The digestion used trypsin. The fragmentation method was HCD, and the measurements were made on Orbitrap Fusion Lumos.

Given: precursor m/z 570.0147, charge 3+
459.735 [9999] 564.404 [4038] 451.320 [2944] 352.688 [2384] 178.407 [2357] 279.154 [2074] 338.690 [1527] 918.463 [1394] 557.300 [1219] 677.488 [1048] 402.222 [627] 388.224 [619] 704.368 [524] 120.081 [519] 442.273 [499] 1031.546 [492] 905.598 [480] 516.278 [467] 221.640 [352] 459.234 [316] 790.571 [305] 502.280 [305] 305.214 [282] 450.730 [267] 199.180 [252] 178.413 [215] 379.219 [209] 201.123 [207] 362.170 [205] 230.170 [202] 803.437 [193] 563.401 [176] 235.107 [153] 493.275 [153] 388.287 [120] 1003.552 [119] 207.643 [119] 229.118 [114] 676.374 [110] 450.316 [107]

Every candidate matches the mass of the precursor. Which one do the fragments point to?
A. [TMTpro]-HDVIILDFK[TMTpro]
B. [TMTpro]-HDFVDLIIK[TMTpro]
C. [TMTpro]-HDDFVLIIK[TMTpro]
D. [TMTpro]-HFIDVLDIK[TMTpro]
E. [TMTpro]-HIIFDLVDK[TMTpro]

It's B: [TMTpro]-HDFVDLIIK[TMTpro].

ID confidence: near certain, 99%
Peak annotations:
imm(F) 120.08
internal DL-CO 201.12
b1++ 221.64
internal DL 229.12
b2++ 279.15
tag ion 305.21
b3++ 352.69
internal DFV 362.17
b4++ 402.22
b1 442.27
b5-H2O++ 450.73
y1 451.32
b5++ 459.74
b6++ 516.28
b2 557.30
y2 564.40
a3 676.37
y3 677.49
b3 704.37
y4 790.57
b4 803.44
y5 905.60
b5 918.46
a6 1003.55
b6 1031.55